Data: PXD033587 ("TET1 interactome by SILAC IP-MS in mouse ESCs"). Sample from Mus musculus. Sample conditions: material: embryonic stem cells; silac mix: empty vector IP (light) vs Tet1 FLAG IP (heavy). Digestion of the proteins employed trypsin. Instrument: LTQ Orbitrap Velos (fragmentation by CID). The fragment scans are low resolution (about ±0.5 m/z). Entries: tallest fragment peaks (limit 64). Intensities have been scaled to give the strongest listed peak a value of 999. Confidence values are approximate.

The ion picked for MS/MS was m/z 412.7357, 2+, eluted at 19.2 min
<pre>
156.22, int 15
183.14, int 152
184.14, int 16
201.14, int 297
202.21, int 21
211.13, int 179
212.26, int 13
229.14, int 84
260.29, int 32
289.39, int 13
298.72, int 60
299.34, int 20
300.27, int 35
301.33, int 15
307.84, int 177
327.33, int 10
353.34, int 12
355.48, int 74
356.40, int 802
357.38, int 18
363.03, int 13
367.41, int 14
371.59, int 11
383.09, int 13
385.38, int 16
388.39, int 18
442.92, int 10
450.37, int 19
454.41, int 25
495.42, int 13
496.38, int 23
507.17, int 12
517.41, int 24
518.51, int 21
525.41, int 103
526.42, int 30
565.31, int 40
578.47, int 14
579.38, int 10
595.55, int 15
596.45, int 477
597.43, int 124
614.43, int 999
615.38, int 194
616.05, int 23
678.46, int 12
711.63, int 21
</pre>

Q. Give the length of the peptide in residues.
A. 7 residues in total.

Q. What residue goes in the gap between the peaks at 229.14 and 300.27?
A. Gap: 71.13 | Match: alanine (A) | Residue mass: 71.04

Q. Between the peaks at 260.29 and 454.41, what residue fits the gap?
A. The gap equals 194.12 and corresponds to histidine (H) with carbamidomethylation, which has a residue mass of 194.08.

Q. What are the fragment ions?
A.
mz,ion
201.14,a2
211.13,b2-H2O
229.14,b2
260.29,y2
298.72,y5++
300.27,b3
355.48,y6++
454.41,y3
525.41,y4
526.42,y4 isotope
565.31,b5
596.45,y5
597.43,y5 isotope

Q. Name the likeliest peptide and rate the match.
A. DIAAH(+57.02)IK
ID confidence: fairly high, 90%

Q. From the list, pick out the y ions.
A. y2, y3, y4, y5 and y6.

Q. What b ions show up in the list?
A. b2, b3 and b5.